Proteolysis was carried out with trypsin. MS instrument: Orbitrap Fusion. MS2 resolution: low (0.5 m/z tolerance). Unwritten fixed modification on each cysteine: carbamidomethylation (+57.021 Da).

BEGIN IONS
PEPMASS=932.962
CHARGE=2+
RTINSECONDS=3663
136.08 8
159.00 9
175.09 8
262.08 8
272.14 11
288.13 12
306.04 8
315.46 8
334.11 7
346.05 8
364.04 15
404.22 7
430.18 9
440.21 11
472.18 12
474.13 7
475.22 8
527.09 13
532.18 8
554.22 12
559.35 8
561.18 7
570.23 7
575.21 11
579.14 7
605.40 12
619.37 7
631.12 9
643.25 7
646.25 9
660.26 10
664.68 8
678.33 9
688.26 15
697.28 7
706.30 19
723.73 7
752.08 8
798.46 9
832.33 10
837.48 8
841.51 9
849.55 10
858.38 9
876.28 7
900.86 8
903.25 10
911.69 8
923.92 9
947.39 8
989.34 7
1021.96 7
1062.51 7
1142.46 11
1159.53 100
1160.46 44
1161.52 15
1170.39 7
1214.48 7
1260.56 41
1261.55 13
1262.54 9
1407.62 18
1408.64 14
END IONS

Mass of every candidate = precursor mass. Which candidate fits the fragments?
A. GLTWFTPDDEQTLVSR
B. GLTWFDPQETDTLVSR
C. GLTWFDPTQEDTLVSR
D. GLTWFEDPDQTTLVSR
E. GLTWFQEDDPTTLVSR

Best fit: A
Compare the matched b and y ions: 15 for A, 9 for B, 10 for C, 10 for D and 9 for E.

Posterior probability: 99%
Labelled peaks: y_1 (175.09); y_2 (262.08); y_5 (575.21); y_7 (832.33); y_8 (947.39); y_9 (1062.51); y_10 (1159.53); y_11 (1260.56); y_12 (1407.62); b_3 (272.14); b_5 (605.40); b_6 (706.30); y_10-NH3 (1142.46); b_4-H2O (440.21); b_6-H2O (688.26); a_4 (430.18); a_6 (678.33); prec-H2O^2 (923.92); immonium W (159.00); y_10+i (1160.46); y_11+i (1261.55); y_12+i (1408.64)